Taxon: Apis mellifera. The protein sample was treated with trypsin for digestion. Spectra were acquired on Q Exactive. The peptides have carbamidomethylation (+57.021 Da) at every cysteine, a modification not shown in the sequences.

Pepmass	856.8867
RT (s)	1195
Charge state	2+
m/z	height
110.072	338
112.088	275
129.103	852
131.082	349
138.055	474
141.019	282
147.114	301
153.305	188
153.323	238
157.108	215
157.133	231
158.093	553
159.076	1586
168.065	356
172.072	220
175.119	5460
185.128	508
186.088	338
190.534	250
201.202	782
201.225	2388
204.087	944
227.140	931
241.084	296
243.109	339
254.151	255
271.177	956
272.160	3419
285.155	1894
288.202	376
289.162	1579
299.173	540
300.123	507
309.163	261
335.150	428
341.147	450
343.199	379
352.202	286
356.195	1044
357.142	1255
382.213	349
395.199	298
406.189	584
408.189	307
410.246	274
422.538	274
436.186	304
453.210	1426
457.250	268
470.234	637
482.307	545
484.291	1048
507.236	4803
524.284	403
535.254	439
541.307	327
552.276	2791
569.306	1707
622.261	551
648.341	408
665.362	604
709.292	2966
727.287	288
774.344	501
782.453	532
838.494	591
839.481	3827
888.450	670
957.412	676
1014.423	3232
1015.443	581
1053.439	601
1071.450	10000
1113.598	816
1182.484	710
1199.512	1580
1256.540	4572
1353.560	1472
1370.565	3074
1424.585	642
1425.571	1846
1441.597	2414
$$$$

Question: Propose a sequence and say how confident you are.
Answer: SALANGQGGTFSDTACR [99%]

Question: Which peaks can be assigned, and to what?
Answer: imm R-NH3 at 112.088, a2+ at 131.082, y1-H2O+ at 157.108, int AL-CO at 157.133, y1-NH3+ at 158.093, b2+ at 159.076, int NG at 172.072, y1+ at 175.119, int AL at 185.128, int AN at 186.088, int ANG at 243.109, b3-H2O+ at 254.151, b3+ at 272.160, int LAN at 299.173, y2+ at 335.150, b4+ at 343.199, int LANG at 356.195, y3+ at 406.189, y4+ at 507.236, y5+ at 622.261, y6+ at 709.292, y8+ at 957.412, y9+ at 1014.423, y10-H2O+ at 1053.439, y10+ at 1071.450, y11-NH3+ at 1182.484, y11+ at 1199.512, y12+ at 1256.540, y13-NH3+ at 1353.560, y13+ at 1370.565, y14-NH3+ at 1424.585, y14+ at 1441.597

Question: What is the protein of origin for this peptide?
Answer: Peflin isoform X1 (LOC726147, A0A7M7GSB3), residues 43 to 59.

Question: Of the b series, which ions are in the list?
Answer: b2, b3 and b4.